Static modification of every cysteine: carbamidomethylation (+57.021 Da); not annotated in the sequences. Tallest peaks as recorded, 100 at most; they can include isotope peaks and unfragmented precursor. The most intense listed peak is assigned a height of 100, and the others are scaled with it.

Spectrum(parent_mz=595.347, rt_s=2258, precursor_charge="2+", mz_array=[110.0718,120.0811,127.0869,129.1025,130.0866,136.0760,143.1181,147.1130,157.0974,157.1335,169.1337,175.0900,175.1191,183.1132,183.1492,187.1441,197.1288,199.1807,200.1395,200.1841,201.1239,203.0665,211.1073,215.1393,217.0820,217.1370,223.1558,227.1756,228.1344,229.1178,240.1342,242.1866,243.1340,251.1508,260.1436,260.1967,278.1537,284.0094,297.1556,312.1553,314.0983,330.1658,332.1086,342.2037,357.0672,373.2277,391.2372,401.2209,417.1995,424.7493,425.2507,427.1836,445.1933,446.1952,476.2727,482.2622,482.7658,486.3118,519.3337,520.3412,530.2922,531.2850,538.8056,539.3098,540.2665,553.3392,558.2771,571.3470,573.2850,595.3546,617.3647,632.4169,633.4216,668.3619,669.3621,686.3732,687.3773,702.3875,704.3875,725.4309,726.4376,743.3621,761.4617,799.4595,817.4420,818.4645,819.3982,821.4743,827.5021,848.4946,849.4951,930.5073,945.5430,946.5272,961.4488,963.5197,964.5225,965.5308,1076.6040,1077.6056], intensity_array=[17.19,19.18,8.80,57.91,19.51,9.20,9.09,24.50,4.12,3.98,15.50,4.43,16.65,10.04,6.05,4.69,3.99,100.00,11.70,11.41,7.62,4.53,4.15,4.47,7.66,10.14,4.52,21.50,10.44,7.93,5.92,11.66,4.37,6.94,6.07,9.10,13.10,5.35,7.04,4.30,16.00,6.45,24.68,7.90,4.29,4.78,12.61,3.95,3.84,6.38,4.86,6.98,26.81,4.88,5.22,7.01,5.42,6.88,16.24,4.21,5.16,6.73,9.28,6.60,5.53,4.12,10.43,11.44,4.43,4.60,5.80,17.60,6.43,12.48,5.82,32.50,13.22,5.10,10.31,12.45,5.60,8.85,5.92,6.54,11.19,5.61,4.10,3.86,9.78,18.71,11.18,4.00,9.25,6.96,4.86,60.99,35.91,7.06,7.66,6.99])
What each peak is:
y1 +K 147.11
y2 +M 278.15
y3 +I 391.24
y4 +K 519.33
y5 +I 632.42
y6 +E 761.46
y7 +S 848.49
y7²⁺ 424.75
y8 +D 963.52
y8²⁺ 482.26
y9 +L 1076.60
y9²⁺ 538.81
b2 +LL 227.18
b3 +D 342.20
b5 +SE 558.28
b7 +IK 799.46
y1-H2O 129.10
y1-NH3 130.09
y2-H2O 260.14
y3-H2O 373.23
y9-NH3²⁺ 530.29
b5-H2O 540.27
a2 199.18
internal SEI-H2O 312.16
internal DSE-H2O 314.10
internal SEI 330.17
internal DSE 332.11
internal LDSE 445.19
internal IKIM 486.31
a2+i 200.18
y7²⁺+i 425.25
internal LDSE+i 446.20
y8²⁺+i 482.77
y4+i 520.34
y9²⁺+i 539.31
y5+i 633.42
y7+i 849.50
y8+i 964.52
y8+2i 965.53
y9+i 1077.61
Candidate: LLDSEIKIMK [very strong]
Molecular formula: C53H96N12O16S; Monoisotopic mass: 1188.6788 Da; Intensity explained: 57%; Protein's organism: Homo sapiens; Order not shown by the fragments: none

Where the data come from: Sample: Homo sapiens. The proteins underwent trypsin digestion. Peptides were fragmented with HCD.